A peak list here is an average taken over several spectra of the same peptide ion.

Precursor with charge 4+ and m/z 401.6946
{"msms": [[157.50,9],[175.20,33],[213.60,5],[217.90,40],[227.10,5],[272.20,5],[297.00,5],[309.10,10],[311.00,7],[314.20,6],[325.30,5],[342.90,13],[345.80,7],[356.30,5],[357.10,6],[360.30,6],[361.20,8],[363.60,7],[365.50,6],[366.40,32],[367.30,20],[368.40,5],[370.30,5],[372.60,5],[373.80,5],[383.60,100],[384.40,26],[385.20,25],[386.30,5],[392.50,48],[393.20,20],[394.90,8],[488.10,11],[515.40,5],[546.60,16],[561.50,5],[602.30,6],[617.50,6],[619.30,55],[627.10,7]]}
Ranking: {"MM[Oxidation]SHNTTELSAIPR": "weak, 45%", "M[Oxidation]MSHNTTELSAIPR": "weak, 45%"}
From protein: G-protein coupled bile acid receptor 1 (Gpbar1, Q80T02) | Location: 1-14
Labelled peaks (best match):
y1 175.20
b5++ 309.10
b3 366.40
y7++ 393.20
b5 617.50

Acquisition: The sample was taken from Rattus norvegicus. MS/MS fragmentation: CID. Fragment tolerance: 0.5 m/z.